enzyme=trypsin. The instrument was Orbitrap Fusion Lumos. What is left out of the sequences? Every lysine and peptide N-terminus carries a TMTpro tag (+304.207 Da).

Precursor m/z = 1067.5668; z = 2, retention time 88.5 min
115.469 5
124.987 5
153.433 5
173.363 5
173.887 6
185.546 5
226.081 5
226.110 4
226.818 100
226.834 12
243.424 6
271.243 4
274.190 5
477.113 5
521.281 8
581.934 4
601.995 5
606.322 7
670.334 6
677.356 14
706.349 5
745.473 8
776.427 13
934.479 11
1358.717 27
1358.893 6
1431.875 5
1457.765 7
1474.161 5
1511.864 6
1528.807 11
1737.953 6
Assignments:
521.281 y4
934.479 y9
1358.717 y13
1457.765 y14
1528.807 y15
606.322 b2
677.356 b3
776.427 b4
First choice: WDAVPVLDAGGLDAFQR
Estimated confidence: good, 90%
Not ruled out: nothing close
PTMs: only the fixed ones | Formula: C91[13C]7H149N23[15N]2O28 | Theoretical neutral mass: 2133.1179 Da | Error: +0.5 ppm | Cleavages seen: 5 of 16 | Precursor neutral mass: 2133.119 Da | Stretches of unproven order: W1-D2, P5-D8, A9-D13, A14-R17